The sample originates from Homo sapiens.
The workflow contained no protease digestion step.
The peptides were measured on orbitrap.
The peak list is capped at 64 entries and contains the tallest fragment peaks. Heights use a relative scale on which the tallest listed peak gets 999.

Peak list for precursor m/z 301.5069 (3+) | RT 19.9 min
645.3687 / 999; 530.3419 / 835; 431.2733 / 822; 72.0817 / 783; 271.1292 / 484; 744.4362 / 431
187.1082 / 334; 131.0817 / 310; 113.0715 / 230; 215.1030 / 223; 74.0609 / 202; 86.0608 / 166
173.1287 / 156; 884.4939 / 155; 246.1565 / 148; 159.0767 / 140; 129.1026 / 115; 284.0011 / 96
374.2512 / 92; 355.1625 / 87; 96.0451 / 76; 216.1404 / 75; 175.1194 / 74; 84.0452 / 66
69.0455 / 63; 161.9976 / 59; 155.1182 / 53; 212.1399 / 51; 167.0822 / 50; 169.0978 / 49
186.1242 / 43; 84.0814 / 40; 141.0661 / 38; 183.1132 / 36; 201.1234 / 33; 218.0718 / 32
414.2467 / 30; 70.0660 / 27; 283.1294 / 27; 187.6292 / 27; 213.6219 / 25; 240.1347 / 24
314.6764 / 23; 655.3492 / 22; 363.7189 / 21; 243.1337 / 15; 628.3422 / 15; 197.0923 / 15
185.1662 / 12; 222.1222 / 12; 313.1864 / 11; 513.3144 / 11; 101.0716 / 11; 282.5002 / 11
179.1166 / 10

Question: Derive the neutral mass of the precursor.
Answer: 901.499 Da = 3 × (m/z − 1.00728).

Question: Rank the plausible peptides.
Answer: GTVDVGKAR
Reliability: confident
Other candidates: none

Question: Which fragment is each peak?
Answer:
- 72.0817: imm. V
- 74.0609: imm. T
- 84.0814: imm. K-NH3
- 131.0817: a2
- 141.0661: b2-H2O
- 159.0767: b2
- 173.1287: internal TV-CO
- 175.1194: y1
- 179.1166: y3-NH3²⁺
- 183.1132: internal TV-H2O
- 186.1242: internal GK
- 187.1082: internal VD-CO
- 187.6292: y3²⁺
- 201.1234: internal TV
- 215.1030: internal VD
- 216.1404: y4²⁺
- 240.1347: b3-H2O
- 246.1565: y2
- 282.5002: y8³⁺
- 314.6764: y6-NH3²⁺
- 355.1625: b4-H2O
- 363.7189: y7-H2O²⁺
- 374.2512: y3
- 414.2467: y4-NH3
- 431.2733: y4
- 513.3144: y5-NH3
- 530.3419: y5
- 628.3422: y6-NH3
- 645.3687: y6
- 744.4362: y7